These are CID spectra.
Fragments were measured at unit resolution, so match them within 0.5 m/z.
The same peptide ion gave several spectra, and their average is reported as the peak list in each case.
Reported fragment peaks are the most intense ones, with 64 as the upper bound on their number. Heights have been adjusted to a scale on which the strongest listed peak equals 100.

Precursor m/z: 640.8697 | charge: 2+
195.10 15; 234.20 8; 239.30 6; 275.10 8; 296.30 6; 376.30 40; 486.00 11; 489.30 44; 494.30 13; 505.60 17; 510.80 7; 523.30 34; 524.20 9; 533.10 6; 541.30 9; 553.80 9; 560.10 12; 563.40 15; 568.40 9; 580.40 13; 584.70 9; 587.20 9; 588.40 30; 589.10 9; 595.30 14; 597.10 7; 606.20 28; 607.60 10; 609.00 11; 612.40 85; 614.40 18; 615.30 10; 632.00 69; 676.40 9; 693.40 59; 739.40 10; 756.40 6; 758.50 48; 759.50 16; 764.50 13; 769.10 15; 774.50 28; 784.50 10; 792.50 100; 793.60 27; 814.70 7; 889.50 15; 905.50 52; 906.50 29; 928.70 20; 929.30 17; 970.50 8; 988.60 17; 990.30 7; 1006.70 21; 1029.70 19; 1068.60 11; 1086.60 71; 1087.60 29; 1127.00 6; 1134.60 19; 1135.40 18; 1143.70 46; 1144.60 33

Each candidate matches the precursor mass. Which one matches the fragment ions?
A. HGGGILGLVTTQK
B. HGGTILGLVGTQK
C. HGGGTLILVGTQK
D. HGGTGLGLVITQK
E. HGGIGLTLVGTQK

D
Matching the b and y ions to the spectrum gives 10 for A, 10 for B, 11 for C, 17 for D and 9 for E.

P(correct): 99%
Annotation: b2 = 195.10; b3-H2O = 234.20; y2 = 275.10; y3 = 376.30; y4 = 489.30; b6 = 523.30; b6 isotope = 524.20; b7 = 580.40; y5 = 588.40; precursor-H2O++ = 632.00; b8 = 693.40; y7 = 758.50; y7 isotope = 759.50; a9 = 764.50; b9-H2O = 774.50; b9 = 792.50; b9 isotope = 793.60; b10 = 905.50; b10 isotope = 906.50; y9 = 928.70; b11-H2O = 988.60; b11 = 1006.70; y10 = 1029.70; y11 = 1086.60; y11 isotope = 1087.60; b12 = 1134.60; y12 = 1143.70; y12 isotope = 1144.60